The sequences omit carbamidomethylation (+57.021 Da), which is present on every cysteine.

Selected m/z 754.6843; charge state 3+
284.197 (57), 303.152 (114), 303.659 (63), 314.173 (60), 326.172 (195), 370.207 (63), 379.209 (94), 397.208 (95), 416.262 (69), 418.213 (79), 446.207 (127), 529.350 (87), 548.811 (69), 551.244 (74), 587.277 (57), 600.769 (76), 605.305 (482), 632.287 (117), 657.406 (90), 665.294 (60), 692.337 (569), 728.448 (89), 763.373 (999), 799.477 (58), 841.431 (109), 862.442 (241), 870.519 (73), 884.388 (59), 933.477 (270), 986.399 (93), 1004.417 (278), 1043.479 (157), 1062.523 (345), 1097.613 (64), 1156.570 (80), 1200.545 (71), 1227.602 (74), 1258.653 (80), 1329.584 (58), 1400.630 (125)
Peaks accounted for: y3 +GFR at 379.209 | y5 +PE at 605.305 | y5++ at 303.152 | y6 +S at 692.337 | y7 +A at 763.373 | y8 +V at 862.442 | y9 +A at 933.477 | y10 +E at 1062.523 | y12 +PV at 1258.653 | b5 at 446.207 | b6 +W at 632.287 | b9 +EDQ at 1004.417 | b11 +PV at 1200.545 | b12 +E at 1329.584 | b9-H2O at 986.399 | a5 at 418.213 | internal PVE at 326.172 | internal PVEA at 397.208
Proposed peptide: GMSGLWEDQPVEAVASPEGFR
Probability: 99%
Modifications: none; Elemental formula: C99H148N26O33S; Theoretical neutral mass: 2261.0423 Da; Precursor error: -5.0 ppm; Backbone bonds with an ion: 10 of 20; Protein: NAD-dependent protein deacylase (cobB, Q1D737)

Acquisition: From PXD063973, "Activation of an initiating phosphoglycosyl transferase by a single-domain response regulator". The material is from Myxococcus xanthus DK 1622. Experimental condition: strain: DK1622 background; material: cells. Cleavage enzyme: trypsin. Run on Orbitrap Exploris 480, fragmented with HCD.